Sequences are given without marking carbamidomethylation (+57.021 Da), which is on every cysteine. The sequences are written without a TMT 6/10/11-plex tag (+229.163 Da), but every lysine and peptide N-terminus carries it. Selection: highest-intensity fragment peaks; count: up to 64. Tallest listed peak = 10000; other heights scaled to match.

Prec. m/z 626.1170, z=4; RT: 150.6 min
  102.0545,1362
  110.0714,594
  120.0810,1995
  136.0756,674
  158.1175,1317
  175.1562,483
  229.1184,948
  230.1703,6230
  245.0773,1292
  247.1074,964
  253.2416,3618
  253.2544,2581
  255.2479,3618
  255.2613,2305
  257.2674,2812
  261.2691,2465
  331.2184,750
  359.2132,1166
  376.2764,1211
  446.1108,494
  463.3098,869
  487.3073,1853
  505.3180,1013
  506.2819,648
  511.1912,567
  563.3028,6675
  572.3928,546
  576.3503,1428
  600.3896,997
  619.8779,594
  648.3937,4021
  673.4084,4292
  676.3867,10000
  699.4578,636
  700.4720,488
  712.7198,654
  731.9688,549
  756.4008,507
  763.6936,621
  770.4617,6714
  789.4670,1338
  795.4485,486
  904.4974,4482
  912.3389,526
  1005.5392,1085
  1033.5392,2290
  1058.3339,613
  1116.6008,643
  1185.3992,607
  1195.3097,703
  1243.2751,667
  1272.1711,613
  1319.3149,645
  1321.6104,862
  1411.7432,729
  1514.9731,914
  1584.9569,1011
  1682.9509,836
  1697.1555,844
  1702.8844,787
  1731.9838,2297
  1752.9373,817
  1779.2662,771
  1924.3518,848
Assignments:
Imm-E 102.05
Imm-F 120.08
int(ID) 229.12
whole tag 230.17
int(DE) 245.08
a1 331.22
b1 359.21
y1 376.28
y2-18 487.31
y2 505.32
b2 506.28
b3 563.30
y3 576.35
int(IEK) 600.39
y7-18^2 619.88
a4 648.39
y4 673.41
b4 676.39
int(VIEK) 699.46
y5 770.46
b5 789.47
b6 904.50
a7 1005.54
b7 1033.54
b11 1731.98
Peptide: EFGLIDEVIEKPPAEK
Confidence: 99%
PTMs: only the fixed ones
Chemical formula: C107[13C]12H192N21[15N]3O33
Precursor error: -0.3 ppm
Bonds covered: 12 of 15
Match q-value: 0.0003
Protein match: ATP-dependent Clp protease proteolytic subunit (MGAL_10B021357, A0A8B6D587)
Species: Mytilus galloprovincialis
Measured neutral mass: 2500.439 Da
Order not fixed by the main ion series: V8-K11

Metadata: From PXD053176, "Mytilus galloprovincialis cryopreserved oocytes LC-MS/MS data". Sample species: Mytilus galloprovincialis. Sample details: material: oocytes; multiplexed conditions: seawater control, DMSO 1.5 M, ethylene glycol 1.5 M, each cryoprotectant with flash freezing or monitored slow freezing; fraction: 4. Digestion: trypsin. Acquisition was done on LTQ Orbitrap Elite.